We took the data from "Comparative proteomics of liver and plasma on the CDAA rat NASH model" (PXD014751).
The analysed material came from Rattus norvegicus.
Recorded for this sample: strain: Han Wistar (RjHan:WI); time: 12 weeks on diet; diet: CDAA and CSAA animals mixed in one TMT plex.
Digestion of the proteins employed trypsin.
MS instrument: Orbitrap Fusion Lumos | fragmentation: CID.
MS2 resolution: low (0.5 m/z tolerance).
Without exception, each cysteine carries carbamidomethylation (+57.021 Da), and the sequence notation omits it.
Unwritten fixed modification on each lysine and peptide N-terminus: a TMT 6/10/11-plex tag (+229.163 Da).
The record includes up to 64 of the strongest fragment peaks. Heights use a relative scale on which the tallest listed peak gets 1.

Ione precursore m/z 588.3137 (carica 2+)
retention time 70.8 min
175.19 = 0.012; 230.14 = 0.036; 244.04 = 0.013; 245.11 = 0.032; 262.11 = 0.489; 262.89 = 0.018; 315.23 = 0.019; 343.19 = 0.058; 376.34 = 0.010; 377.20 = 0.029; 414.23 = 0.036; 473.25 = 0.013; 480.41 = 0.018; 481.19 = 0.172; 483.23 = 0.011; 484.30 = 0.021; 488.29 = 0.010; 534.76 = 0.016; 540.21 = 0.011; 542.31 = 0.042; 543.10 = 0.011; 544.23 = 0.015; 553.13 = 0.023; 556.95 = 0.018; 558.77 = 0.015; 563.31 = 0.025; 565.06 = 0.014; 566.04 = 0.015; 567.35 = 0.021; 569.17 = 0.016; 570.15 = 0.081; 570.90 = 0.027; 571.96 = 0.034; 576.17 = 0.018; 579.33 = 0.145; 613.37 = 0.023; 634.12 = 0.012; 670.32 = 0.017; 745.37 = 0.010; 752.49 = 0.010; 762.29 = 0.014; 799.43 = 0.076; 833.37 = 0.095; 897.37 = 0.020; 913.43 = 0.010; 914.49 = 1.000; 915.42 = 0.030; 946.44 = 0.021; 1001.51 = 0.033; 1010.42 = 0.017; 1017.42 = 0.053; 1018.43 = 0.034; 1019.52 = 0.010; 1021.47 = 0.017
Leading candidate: IAQAGEDSR
Estimated probability: 99%
Other candidates: none close
Molecular formula: C45[13C]4H83N14[15N]O18
Monoisotopic mass: 1174.6145 Da
Mass error: -1.4 ppm
Cleavages seen: 7 of 8
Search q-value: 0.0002
Neutral mass: 1174.613 Da
Order not fixed by the main ion series: G5-E6
Assigned peaks: 914.49 [b7] | 262.11 [y2] | 579.33 [prec-H2O(2+)] | 833.37 [y8] | 799.43 [b6] | 343.19 [b1] | 542.31 [b3] | 414.23 [b2] | 1001.51 [b8] | 245.11 [y2-NH3] | 915.42 [b7 M+1] | 377.20 [y3] | 563.31 [y5] | 613.37 [b4]